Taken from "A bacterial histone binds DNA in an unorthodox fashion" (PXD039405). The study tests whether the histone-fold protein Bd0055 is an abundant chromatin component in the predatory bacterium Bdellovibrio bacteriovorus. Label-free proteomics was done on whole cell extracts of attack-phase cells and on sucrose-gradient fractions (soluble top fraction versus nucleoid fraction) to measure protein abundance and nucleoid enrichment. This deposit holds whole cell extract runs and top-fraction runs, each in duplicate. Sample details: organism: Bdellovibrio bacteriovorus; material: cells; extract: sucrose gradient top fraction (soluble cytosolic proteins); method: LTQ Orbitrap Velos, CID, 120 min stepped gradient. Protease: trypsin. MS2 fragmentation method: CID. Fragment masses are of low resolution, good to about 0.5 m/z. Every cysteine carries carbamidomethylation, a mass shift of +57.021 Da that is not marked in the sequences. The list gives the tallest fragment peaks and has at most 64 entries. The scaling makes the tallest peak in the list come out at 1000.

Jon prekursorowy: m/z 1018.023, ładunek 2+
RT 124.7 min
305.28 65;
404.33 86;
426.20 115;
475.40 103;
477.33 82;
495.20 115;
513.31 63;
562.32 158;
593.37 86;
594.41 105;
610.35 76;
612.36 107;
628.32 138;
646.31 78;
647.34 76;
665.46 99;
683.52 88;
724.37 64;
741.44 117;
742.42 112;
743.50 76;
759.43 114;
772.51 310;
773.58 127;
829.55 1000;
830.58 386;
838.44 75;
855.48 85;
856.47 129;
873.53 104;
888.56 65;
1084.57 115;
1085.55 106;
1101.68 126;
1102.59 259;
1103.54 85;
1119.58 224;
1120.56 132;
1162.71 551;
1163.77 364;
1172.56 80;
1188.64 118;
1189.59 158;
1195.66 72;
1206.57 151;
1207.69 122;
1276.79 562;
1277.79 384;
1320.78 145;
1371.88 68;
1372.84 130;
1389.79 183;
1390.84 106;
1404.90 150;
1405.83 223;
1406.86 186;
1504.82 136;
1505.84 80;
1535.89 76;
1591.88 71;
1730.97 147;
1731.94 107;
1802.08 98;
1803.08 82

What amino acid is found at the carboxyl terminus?
Lysine, symbol K.

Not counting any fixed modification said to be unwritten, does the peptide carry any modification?
Nope.

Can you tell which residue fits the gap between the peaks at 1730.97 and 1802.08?
It works out to 71.11, which fits alanine (A) (residue mass 71.04).

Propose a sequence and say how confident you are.
ELNSSDLNFVSGPLSAVASK (0.99)

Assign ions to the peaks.
305.28 -> y3; 404.33 -> y4; 426.20 -> b4-H2O; 475.40 -> y5; 513.31 -> b5-H2O; 562.32 -> y6; 628.32 -> b6-H2O; 646.31 -> b6; 741.44 -> b7-H2O; 759.43 -> b7; 772.51 -> y8; 773.58 -> y8 13C; 829.55 -> y9; 830.58 -> y9 13C; 855.48 -> b8-H2O; 856.47 -> b8-NH3; 873.53 -> b8; 1102.59 -> b10-NH3; 1103.54 -> b10-NH3 13C; 1119.58 -> b10; 1120.56 -> b10 13C; 1162.71 -> y12; 1163.77 -> y12 13C; 1188.64 -> b11-H2O; 1189.59 -> b11-NH3; 1206.57 -> b11; 1207.69 -> b11 13C; 1276.79 -> y13; 1277.79 -> y13 13C; 1371.88 -> y14-H2O; 1372.84 -> y14-NH3; 1389.79 -> y14; 1390.84 -> y14 13C; 1504.82 -> y15; 1505.84 -> y15 13C; 1591.88 -> y16; 1730.97 -> b17; 1731.94 -> b17 13C; 1802.08 -> b18; 1803.08 -> b18 13C

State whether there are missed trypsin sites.
No missed cleavages.

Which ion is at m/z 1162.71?
The signal at m/z 1162.71 is annotated y12: the last 12 residues (FVSGPLSAVASK), charge 1+.

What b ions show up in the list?
b6, b7, b8, b10, b11, b17 and b18.